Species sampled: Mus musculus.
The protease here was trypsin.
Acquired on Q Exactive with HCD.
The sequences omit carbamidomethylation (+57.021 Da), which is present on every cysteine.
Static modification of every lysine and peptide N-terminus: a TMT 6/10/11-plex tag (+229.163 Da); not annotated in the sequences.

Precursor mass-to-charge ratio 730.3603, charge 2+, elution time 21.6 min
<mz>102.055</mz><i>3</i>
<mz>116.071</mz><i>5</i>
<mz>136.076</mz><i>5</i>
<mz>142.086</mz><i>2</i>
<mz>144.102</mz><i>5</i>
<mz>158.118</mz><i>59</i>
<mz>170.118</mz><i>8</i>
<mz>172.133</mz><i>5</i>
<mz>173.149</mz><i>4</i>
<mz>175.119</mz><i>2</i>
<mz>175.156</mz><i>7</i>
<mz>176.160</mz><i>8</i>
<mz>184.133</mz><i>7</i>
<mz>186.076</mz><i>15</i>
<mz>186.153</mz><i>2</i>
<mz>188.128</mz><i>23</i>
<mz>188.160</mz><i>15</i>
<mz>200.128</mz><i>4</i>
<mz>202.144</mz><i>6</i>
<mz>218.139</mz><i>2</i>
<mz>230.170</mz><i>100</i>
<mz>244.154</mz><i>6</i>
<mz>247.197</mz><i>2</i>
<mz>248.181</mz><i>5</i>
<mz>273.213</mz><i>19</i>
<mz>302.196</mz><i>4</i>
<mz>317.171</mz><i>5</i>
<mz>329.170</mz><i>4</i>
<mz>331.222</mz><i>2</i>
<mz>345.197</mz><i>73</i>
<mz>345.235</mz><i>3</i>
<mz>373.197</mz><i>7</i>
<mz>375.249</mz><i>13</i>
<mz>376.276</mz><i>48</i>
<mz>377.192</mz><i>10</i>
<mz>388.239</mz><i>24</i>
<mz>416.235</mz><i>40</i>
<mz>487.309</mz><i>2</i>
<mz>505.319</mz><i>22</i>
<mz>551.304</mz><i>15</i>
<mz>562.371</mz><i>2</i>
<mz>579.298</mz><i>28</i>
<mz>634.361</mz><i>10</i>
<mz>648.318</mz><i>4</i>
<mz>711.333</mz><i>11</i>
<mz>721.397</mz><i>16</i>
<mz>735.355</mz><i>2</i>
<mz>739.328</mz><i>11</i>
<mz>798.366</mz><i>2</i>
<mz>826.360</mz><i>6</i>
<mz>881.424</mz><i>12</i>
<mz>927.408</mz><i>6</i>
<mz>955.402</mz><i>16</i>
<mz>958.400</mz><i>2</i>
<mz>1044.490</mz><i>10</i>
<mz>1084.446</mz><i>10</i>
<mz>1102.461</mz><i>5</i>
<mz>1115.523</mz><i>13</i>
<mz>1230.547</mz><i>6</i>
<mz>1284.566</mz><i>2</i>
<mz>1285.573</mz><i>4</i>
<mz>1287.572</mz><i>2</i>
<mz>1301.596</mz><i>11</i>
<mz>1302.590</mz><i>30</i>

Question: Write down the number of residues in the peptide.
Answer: The peptide is 8 residues long.

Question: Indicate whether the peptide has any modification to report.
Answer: Nope.

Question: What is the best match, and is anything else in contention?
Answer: DAYCSEEK (confidence 99%)

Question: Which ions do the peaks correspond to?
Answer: 102.055: immonium E, 136.076: immonium Y, 230.170: whole tag, 345.197: b(1), 376.276: y(1), 388.239: a(2), 416.235: b(2), 487.309: y(2)-H2O, 505.319: y(2), 551.304: a(3), 579.298: b(3), 634.361: y(3), 711.333: a(4), 721.397: y(4), 739.328: b(4), 798.366: a(5), 826.360: b(5), 881.424: y(5), 927.408: a(6), 955.402: b(6), 1044.490: y(6), 1084.446: b(7), 1115.523: y(7)

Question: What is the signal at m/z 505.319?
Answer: The signal at m/z 505.319 is annotated y(2): the last 2 residues (EK), charge 1+.